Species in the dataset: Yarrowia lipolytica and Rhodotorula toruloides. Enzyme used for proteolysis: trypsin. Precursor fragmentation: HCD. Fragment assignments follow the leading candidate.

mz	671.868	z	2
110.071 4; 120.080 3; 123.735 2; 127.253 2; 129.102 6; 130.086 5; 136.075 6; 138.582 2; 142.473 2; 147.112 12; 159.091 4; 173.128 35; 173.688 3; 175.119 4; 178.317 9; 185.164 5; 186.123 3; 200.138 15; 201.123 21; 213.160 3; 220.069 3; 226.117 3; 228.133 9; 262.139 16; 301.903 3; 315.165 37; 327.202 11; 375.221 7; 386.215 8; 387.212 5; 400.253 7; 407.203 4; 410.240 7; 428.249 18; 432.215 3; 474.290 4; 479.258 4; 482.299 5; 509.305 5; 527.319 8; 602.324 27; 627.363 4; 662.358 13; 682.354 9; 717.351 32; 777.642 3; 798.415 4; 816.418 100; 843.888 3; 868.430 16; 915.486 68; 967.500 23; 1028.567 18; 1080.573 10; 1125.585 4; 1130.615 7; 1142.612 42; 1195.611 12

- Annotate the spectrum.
  a2 at 173.13, y1 at 175.12, LV-CO internal at 185.16, NL-CO internal at 200.14, b2 at 201.12, LV internal at 213.16, NL internal at 228.13, b3 at 315.17, VNL internal at 327.20, a4 at 400.25, b4-H2O at 410.24, b4 at 428.25, y3 at 432.22, b5-H2O at 509.31, b5 at 527.32, y5 at 602.32, y6 at 717.35, y7-H2O at 798.42, y7 at 816.42, y8 at 915.49, y9 at 1028.57, y10-NH3 at 1125.59, y10 at 1142.61

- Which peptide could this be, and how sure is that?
  TVNLVVDGLQER, 0.99

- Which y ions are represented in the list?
  y1, y3, y5, y6, y7, y8, y9 and y10.

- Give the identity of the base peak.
  The ion at m/z 816.418 is y7, corresponding to the last 7 residues (VDGLQER), charge 1+.

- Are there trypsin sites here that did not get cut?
  Missed cleavages: none.